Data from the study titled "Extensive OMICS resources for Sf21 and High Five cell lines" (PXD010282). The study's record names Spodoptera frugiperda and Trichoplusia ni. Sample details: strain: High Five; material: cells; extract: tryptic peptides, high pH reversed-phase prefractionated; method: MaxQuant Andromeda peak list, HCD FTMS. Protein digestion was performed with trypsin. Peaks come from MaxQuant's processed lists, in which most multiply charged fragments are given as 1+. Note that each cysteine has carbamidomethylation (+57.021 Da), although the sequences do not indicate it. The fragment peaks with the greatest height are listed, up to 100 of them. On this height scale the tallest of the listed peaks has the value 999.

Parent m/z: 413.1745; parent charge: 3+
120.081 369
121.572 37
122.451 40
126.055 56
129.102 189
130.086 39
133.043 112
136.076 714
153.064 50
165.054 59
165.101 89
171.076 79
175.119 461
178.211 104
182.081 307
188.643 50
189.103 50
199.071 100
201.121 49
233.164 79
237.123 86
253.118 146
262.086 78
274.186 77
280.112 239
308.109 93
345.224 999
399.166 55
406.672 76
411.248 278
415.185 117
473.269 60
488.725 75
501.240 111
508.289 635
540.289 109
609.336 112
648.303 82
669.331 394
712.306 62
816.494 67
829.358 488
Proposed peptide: TCFCEEHVR
Reliability: 0.99
Competing matches: none in contention
Modified residues: only the fixed ones
Calculated mass: 1236.5016 Da
Error: +0.1 ppm
Bond coverage: 7 of 8
Measured neutral mass: 1236.502 Da
Peak annotations:
m/z 120.081: F immonium
m/z 133.043: C(cam) immonium
m/z 175.119: y1
m/z 262.086: b2
m/z 274.186: y2
m/z 406.672: y6-NH3++
m/z 411.248: y3
m/z 415.185: y6++
m/z 488.725: y7++
m/z 540.289: y4
m/z 669.331: y5
m/z 829.358: y6